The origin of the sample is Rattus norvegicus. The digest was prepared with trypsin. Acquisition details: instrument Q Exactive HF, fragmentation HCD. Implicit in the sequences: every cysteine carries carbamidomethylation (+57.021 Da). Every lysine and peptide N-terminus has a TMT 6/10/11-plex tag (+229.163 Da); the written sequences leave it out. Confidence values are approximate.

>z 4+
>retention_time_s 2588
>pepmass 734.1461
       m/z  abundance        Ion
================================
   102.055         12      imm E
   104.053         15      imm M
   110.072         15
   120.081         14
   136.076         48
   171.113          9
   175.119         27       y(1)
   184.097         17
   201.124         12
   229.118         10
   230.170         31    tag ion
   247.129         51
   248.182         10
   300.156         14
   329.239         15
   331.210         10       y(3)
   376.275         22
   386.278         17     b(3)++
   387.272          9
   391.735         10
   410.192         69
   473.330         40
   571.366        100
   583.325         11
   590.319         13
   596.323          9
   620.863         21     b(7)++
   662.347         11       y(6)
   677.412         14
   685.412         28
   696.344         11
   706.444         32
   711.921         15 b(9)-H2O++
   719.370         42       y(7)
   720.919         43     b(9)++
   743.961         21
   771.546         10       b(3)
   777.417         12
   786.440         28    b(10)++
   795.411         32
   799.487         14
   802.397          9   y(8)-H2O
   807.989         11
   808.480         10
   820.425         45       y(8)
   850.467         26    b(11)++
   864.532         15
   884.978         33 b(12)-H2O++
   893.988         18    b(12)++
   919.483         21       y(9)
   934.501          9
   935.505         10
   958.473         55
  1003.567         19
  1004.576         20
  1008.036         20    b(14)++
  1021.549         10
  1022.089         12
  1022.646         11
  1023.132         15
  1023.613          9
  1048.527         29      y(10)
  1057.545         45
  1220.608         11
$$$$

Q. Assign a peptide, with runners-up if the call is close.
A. ALKPPCDLSMQSVEVTGTTEGVR
ID confidence: 0.99

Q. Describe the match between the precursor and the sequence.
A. Calculation gives m/z 734.1424, hence an error of +5.1 ppm.